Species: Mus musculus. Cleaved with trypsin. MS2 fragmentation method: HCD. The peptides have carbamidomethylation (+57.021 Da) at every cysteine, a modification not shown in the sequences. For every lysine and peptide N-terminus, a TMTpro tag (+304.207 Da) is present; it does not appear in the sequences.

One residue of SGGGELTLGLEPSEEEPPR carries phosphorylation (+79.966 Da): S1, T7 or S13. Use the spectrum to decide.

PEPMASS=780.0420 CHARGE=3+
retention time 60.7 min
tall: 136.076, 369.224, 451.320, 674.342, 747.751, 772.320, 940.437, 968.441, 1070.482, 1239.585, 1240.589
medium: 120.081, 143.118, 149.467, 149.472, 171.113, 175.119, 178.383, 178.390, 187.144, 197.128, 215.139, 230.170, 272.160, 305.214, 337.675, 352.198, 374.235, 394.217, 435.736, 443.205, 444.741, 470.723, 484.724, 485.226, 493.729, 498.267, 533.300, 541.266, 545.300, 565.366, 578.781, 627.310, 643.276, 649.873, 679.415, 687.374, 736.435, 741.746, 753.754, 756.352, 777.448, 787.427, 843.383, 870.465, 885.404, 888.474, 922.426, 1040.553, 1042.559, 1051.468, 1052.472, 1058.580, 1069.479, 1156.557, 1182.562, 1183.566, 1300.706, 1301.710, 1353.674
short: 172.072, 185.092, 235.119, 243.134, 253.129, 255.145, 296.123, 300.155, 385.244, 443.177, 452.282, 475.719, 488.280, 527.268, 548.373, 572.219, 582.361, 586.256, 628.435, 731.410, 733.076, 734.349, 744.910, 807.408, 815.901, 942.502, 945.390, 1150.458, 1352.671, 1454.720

The signal assigned to b4 at 643.276, b5 at 772.320 and b6 at 885.404 is compatible with S1 and not with T7. A fit to b5 at 772.320, y8 at 940.437 and y11 at 1239.585 is obtained with S1 and not with S13. The modification sits at S1, so the peptide is S[+79.9663]GGGELTLGLEPSEEEPPR.

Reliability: 99%
Fragment annotation: internal LG-CO (143.12), internal LG (171.11), internal GGG (172.07), y1 (175.12), internal PS (185.09), internal LT-CO (187.14), internal LT-H2O (197.13), internal LT (215.14), internal EL (243.13), y2-NH3 (255.15), internal TLG (272.16), internal GEL (300.16), tag ion (305.21), y3-NH3 (352.20), y3 (369.22), internal LTLG (385.24), internal EPSE (443.18), y8^2+ (470.72), b3-H3PO4 (488.28), y4 (498.27), b4-H3PO4 (545.30), internal PSEEE (572.22), b3 (586.26), y5 (627.31), b4 (643.28), b5-H3PO4 (674.34), y6 (756.35), b5 (772.32), b6-H3PO4 (787.43), y7 (843.38), b6 (885.40), b7-H3PO4 (888.47), y8-H2O (922.43), y8 (940.44), b7-H2O (968.44), y9-H2O (1051.47), y9-H2O isotope (1052.47), b9-H3PO4 (1058.58), y9 (1069.48), b9 (1156.56), y10 (1182.56), y10 isotope (1183.57), y11 (1239.59), b11-H3PO4 (1300.71), b11-H3PO4 isotope (1301.71), y12 (1352.67)